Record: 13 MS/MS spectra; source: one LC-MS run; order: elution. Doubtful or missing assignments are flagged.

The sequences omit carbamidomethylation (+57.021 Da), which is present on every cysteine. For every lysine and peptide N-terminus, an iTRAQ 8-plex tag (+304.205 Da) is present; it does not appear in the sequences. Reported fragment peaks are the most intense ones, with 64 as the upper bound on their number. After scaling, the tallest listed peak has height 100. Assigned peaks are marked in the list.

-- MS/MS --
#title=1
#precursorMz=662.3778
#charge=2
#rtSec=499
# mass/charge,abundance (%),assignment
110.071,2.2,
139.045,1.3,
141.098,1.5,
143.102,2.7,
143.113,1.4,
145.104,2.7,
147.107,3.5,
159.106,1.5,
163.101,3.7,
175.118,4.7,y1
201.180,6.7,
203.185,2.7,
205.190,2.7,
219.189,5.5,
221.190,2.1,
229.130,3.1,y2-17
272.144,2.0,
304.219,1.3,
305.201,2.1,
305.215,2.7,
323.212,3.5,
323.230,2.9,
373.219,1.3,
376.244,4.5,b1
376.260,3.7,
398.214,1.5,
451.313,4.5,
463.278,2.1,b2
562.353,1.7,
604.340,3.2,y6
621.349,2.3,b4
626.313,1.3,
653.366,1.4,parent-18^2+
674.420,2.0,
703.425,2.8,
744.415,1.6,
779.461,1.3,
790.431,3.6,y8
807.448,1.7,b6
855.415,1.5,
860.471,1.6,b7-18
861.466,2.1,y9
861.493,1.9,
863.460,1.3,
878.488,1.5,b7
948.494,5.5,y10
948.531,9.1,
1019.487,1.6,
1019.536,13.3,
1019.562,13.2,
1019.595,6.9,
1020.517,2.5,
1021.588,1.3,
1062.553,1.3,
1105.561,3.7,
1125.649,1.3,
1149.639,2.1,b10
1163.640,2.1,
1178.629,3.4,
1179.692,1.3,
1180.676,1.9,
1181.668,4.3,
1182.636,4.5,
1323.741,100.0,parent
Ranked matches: {"ASASVSASIAR": 0.90}
PTMs: only the fixed ones
Explained intensity: 48%
Cleavages seen: 8 of 10
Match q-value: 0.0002
Precursor neutral mass: 1322.741 Da
Order taken from the database: S8-A10

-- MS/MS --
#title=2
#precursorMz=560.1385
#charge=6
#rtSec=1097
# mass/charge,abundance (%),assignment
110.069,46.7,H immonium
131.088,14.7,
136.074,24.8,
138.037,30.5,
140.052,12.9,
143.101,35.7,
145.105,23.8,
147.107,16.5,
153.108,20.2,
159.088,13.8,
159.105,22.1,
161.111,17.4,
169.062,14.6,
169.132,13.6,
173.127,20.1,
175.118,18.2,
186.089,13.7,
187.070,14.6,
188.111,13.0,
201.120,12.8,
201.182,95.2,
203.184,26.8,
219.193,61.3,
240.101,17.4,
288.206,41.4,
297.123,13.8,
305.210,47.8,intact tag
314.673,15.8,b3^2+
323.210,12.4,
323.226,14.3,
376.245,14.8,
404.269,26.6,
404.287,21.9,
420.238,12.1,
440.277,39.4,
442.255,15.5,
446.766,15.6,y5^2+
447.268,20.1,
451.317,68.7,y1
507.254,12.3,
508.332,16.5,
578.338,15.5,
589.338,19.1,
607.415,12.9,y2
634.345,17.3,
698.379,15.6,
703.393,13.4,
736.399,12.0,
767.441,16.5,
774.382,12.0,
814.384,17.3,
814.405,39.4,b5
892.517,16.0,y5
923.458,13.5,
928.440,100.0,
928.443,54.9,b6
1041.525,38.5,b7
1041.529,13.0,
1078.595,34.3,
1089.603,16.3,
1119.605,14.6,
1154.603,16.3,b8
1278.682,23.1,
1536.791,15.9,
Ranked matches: {"HADADNILVIQQGQATVTVANGNNRK": 0.90}
PTMs: only the fixed ones
Explained intensity: 24%
Cleavages seen: 8 of 25
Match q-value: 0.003
Precursor neutral mass: 3354.787 Da
Order taken from the database: H1-D3, A4-D5, V9-N21, G22-N24

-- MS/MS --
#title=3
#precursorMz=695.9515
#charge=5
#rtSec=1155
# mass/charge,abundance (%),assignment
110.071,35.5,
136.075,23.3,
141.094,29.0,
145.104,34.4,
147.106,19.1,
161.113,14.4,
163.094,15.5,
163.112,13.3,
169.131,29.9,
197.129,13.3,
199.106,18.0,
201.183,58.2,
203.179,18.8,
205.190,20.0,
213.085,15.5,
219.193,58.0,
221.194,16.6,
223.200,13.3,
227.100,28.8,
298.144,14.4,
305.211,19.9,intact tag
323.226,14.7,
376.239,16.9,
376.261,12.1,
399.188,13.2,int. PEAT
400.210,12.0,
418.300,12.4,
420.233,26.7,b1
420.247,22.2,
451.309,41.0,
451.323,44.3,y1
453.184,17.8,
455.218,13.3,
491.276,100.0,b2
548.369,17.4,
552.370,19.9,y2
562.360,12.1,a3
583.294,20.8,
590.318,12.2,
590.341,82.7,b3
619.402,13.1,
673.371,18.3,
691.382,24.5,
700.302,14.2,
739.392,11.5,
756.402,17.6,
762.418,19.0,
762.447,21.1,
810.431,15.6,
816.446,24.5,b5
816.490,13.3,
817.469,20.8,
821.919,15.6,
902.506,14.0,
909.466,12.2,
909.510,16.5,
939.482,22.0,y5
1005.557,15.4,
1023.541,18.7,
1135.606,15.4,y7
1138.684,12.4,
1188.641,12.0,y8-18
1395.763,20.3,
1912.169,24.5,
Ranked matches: {"DAVPEPEATTEAPVAQETEAPVEEETK": 0.90}
PTMs: only the fixed ones
Explained intensity: 27%
Cleavages seen: 8 of 26
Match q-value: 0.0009
Precursor neutral mass: 3474.721 Da
Order taken from the database: P4-E5, P6-A20, P21-V22

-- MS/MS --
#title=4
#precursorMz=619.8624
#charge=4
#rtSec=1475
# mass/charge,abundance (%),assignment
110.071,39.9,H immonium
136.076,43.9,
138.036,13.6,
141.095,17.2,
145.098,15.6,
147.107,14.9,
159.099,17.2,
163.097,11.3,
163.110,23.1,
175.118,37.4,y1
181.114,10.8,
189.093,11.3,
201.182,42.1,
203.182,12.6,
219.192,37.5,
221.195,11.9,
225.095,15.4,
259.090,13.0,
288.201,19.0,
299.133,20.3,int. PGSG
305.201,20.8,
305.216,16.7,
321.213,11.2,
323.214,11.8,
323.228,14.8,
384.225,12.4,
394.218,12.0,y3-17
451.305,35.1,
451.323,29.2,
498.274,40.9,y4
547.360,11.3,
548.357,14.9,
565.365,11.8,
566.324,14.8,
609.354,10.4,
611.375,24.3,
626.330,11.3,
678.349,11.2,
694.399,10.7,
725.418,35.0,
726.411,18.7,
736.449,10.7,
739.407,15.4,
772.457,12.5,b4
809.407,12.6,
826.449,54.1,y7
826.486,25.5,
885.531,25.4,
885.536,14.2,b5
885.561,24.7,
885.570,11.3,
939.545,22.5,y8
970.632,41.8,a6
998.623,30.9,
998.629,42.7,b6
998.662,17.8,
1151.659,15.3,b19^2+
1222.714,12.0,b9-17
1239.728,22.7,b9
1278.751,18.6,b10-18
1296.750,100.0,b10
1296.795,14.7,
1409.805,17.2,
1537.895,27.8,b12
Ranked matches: {"DRPVLIPGSGLQLTNISHVR": 0.99}
PTMs: only the fixed ones
Explained intensity: 38%
Cleavages seen: 9 of 19
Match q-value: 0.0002
Precursor neutral mass: 2475.420 Da
Order taken from the database: D1-V4, P7-S9, L11-Q12, T14-I16, S17-V19

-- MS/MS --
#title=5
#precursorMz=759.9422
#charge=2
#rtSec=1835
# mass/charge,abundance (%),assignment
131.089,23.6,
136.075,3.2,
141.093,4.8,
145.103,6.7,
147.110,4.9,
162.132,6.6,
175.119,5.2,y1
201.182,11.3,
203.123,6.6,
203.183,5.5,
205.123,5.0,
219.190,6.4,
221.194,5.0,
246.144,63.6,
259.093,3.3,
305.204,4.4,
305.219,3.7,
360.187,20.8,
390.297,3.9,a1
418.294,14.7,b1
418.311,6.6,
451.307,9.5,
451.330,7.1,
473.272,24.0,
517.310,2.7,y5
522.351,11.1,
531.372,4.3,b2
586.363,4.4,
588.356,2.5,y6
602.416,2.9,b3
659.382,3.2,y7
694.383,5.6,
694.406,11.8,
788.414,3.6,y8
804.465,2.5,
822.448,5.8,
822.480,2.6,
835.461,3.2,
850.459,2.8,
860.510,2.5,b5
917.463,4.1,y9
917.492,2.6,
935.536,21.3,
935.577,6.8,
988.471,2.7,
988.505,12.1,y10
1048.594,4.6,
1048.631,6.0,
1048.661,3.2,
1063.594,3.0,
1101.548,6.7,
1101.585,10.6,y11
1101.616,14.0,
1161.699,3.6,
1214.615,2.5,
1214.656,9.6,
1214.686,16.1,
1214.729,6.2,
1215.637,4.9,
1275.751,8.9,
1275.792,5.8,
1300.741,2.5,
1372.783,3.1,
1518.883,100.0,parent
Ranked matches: {"LLAEEAAGLTAR": 0.90}
PTMs: only the fixed ones
Explained intensity: 29%
Cleavages seen: 8 of 11
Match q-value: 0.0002
Precursor neutral mass: 1517.870 Da
Order taken from the database: G8-A11

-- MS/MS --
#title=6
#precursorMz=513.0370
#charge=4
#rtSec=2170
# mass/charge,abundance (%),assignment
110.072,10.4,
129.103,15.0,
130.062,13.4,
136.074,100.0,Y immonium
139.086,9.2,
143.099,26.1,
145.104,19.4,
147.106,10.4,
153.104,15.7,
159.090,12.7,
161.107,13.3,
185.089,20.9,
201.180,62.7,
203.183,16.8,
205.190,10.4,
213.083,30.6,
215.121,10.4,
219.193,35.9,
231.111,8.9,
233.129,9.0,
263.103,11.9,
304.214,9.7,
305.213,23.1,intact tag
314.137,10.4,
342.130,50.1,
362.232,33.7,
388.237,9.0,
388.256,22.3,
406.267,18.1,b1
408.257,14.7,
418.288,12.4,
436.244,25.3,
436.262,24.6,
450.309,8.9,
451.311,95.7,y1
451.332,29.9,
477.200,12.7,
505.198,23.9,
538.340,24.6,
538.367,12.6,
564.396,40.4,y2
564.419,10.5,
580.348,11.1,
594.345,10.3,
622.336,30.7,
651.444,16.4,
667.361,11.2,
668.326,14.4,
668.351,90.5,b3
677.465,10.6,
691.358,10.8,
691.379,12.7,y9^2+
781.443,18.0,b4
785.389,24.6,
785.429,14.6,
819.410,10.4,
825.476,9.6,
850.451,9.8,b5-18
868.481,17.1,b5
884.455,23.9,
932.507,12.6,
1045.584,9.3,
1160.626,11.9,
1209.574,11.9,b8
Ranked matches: {"TFDLSPDEYILK": 0.99}
PTMs: only the fixed ones
Explained intensity: 32%
Cleavages seen: 7 of 11
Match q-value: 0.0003
Precursor neutral mass: 2048.119 Da
Order taken from the database: F2-D3, P6-E8, Y9-I10

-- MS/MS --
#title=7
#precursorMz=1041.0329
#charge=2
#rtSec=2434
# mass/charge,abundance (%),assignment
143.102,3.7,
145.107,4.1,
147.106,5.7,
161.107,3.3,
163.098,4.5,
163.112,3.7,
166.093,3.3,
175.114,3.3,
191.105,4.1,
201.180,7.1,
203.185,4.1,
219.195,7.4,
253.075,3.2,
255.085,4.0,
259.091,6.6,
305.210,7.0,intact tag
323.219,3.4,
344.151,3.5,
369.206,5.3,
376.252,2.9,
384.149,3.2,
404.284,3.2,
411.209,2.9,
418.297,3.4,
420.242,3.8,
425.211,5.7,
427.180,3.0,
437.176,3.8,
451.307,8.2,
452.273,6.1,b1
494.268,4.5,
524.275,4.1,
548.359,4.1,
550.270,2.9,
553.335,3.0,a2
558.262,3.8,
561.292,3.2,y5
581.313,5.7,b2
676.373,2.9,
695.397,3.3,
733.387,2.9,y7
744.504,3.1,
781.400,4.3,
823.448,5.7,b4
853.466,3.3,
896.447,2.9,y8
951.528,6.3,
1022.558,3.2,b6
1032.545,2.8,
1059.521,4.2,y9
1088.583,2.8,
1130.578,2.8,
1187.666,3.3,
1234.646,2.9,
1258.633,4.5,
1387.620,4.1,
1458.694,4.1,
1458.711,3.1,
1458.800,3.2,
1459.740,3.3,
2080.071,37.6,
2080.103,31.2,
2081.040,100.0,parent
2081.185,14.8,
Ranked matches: {"FELEQAYYATAESVR": 0.90}
PTMs: only the fixed ones
Explained intensity: 34%
Cleavages seen: 7 of 14
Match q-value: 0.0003
Precursor neutral mass: 2080.051 Da
Order taken from the database: L3-E4, Q5-A6, A9-T10, A11-R15

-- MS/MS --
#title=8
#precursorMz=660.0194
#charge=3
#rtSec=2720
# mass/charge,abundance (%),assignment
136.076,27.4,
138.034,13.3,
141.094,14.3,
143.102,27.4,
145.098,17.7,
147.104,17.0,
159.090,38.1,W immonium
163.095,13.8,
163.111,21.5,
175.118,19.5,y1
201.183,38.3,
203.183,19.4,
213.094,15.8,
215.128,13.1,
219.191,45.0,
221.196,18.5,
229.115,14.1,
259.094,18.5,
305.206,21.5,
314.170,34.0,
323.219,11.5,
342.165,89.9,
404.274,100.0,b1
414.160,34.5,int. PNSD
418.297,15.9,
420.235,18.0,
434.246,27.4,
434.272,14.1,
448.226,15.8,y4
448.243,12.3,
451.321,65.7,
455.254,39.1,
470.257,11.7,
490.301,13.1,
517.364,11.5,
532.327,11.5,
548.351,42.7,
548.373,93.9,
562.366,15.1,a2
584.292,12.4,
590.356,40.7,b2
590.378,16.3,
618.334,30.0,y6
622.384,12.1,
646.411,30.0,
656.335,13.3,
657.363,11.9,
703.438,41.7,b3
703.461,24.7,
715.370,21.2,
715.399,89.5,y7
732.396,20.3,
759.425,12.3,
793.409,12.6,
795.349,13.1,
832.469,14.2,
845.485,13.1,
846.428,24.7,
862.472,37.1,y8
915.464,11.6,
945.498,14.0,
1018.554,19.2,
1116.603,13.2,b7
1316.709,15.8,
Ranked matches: {"VWLPNSDFPGLAMAR": 0.99}
PTMs: only the fixed ones
Explained intensity: 29%
Cleavages seen: 8 of 14
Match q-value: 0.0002
Precursor neutral mass: 1977.036 Da
Order taken from the database: P4-D7, G10-L11, A12-A14

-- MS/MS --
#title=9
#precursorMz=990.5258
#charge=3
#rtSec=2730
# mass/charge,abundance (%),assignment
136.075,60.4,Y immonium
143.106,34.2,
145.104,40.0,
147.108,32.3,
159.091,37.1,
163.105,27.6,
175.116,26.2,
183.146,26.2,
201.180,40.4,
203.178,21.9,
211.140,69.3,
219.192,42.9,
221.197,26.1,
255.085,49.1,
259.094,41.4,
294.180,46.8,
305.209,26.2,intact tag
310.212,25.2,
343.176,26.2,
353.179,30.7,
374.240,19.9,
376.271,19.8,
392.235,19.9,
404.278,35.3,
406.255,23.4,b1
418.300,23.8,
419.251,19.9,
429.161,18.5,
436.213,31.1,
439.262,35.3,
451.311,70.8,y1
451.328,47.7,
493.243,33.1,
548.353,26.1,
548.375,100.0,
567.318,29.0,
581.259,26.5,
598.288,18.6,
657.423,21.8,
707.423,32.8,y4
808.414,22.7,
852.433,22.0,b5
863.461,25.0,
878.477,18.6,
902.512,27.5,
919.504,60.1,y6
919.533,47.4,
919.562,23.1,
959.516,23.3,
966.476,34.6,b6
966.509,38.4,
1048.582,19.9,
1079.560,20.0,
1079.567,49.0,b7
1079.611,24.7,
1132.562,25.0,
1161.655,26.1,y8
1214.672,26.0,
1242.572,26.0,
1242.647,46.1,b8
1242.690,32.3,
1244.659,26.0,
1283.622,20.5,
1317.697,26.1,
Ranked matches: {"TM(+15.99)LGENLYPLVEQLEPDNAAK": 0.90}
PTMs: oxidation on M2
Explained intensity: 22%
Cleavages seen: 9 of 20
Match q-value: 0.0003
Precursor neutral mass: 2968.556 Da
Order taken from the database: M2-E5, P9-Q13, L14-E15, P16-D17, N18-A20

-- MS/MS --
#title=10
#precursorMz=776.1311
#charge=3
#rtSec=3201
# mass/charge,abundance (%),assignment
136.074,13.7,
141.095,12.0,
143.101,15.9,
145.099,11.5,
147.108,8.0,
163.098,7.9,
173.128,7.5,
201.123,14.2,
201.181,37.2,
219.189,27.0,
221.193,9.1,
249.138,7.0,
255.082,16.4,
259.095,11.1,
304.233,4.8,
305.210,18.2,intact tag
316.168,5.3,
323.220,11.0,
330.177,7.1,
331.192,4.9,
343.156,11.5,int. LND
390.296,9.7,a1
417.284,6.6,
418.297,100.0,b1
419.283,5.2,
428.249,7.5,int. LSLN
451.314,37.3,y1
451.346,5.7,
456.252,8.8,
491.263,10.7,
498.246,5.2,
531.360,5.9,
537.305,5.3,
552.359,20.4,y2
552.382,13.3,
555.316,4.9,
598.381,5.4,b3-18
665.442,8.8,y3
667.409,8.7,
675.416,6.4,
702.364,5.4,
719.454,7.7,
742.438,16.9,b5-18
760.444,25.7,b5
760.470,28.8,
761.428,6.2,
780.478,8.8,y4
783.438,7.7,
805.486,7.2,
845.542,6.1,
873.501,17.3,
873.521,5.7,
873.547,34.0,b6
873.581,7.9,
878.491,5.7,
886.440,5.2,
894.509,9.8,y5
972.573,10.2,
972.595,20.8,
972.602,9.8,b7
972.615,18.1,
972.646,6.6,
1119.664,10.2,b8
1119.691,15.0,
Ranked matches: {"LPTSGIVFLSLNDLTK": 0.50, "LPTSGIVFISLNDLTK": 0.50}
The I/L forms fit the peaks equally well.
Precursor neutral mass: 2325.371 Da

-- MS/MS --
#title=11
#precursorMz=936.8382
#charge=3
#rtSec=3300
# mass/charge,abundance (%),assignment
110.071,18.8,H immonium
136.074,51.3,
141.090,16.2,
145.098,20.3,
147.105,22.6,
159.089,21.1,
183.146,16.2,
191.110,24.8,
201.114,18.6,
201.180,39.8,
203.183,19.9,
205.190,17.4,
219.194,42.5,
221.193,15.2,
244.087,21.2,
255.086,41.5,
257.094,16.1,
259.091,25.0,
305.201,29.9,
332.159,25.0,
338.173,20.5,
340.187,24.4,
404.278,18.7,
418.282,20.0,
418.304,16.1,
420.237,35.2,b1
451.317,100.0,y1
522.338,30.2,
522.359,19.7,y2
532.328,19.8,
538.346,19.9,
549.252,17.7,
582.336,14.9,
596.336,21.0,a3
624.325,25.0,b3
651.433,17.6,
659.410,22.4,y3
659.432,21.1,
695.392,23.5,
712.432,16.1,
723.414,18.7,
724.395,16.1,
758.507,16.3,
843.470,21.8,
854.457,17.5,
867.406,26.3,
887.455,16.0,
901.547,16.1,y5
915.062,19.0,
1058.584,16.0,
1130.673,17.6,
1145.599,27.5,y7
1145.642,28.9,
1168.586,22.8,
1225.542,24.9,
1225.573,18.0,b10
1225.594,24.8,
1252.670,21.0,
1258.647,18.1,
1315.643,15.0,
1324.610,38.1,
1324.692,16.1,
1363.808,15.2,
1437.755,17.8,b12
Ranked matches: {"DGFVMGEGAGVLLLEDLEHAK": 0.90}
PTMs: only the fixed ones
Explained intensity: 21%
Cleavages seen: 9 of 20
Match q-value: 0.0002
Precursor neutral mass: 2807.493 Da
Order taken from the database: G2-F3, V4-G10, V11-L12, E15-D16, L17-E18

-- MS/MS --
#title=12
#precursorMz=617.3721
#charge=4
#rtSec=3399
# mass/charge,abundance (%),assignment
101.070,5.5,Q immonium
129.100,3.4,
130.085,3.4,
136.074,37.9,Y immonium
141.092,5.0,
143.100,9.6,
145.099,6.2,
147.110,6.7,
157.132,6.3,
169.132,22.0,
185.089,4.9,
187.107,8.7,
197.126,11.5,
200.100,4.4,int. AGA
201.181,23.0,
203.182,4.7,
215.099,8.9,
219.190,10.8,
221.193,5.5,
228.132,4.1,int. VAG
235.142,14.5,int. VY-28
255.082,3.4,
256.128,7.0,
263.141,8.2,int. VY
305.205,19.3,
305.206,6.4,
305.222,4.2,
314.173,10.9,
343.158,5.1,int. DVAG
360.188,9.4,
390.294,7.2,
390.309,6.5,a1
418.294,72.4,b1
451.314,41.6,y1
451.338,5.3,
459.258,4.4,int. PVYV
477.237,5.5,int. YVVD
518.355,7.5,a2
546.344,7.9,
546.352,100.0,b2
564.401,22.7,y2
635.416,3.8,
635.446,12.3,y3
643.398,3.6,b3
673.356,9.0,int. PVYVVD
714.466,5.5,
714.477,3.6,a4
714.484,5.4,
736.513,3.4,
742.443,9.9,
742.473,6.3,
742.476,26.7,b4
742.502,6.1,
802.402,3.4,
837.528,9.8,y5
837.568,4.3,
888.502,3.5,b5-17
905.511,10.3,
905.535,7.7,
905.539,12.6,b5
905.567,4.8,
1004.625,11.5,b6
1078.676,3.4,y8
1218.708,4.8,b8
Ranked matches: {"IQPVYVVDVAGALTTALK": 0.99}
PTMs: only the fixed ones
Explained intensity: 60%
Cleavages seen: 12 of 17
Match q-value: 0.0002
Precursor neutral mass: 2465.459 Da
Order taken from the database: V7-D8, V9-A10, G11-L13

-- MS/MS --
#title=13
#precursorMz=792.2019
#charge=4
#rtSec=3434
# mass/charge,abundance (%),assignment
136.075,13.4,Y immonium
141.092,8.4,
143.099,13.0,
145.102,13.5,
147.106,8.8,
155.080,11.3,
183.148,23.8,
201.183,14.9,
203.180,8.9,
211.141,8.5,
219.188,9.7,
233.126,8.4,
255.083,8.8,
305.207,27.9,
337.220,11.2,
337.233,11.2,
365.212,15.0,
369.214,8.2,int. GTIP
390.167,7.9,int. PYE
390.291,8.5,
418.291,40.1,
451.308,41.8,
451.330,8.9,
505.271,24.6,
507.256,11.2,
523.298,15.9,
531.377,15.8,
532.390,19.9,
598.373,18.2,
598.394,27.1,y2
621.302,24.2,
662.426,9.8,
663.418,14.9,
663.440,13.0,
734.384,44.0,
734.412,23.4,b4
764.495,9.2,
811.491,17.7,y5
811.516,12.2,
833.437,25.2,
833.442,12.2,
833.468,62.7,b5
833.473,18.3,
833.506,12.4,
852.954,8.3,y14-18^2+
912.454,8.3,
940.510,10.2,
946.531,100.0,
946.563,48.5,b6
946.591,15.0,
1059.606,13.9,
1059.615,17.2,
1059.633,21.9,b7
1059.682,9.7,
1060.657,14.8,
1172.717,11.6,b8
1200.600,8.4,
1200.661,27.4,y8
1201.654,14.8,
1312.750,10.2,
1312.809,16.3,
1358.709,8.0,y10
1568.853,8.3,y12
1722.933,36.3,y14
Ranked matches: {"SDNLVLLLGTIPGPIGTPYEGGVFK": 0.90}
PTMs: only the fixed ones
Explained intensity: 28%
Cleavages seen: 11 of 24
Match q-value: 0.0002
Precursor neutral mass: 3164.778 Da
Order taken from the database: S1-L4, G9-I11, P12-G13, P14-I15, G16-T17, P18-E20, G21-V23, F24-K25

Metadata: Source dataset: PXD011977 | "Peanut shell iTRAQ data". The biological source of the sample is Arachis hypogaea. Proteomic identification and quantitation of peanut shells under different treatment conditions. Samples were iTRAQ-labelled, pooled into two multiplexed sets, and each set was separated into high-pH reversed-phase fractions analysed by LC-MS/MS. Experimental condition: run type: fraction series; material: shell; extract: high-pH reversed-phase peptide fraction; itraq channels: mixed treatment conditions. Cleaved with trypsin. The spectra were recorded on TripleTOF 5600.